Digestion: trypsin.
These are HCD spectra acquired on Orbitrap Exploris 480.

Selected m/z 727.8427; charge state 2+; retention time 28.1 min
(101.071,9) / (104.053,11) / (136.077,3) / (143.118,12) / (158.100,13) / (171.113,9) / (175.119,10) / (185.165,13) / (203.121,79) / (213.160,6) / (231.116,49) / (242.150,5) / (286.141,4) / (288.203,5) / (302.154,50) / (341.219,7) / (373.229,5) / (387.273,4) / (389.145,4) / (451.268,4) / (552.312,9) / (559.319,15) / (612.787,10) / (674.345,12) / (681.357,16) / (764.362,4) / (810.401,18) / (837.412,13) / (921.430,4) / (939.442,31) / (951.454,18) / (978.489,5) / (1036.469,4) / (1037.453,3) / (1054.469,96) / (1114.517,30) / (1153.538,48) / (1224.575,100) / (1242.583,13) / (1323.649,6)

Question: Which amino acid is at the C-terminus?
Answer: Arginine [R].

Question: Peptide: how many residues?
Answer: Number of residues: 12.

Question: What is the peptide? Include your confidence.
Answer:
* MVAVDEEETYLR - 90%

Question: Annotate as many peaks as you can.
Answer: 104.05 [immonium M] | 136.08 [immonium Y] | 143.12 [int(VA-CO)] | 171.11 [int(VA)] | 175.12 [y1] | 203.12 [a2] | 231.12 [b2] | 286.14 [int(AVD)] | 288.20 [y2] | 302.15 [b3] | 451.27 [y3] | 552.31 [y4] | 612.79 [y10++] | 681.36 [y5] | 810.40 [y6] | 921.43 [y7-H2O] | 939.44 [y7] | 1037.45 [y8-NH3] | 1054.47 [y8] | 1153.54 [y9] | 1224.58 [y10] | 1323.65 [y11]

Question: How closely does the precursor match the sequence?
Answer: Error -3.5 ppm vs. calculated m/z 727.8452.

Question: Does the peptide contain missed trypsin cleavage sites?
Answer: No.

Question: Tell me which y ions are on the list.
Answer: y1, y2, y3, y4, y5, y6, y7, y8, y9, y10 and y11.

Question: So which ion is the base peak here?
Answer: The m/z 1224.575 peak is y10, meaning the last 10 residues (AVDEEETYLR), charge 1+.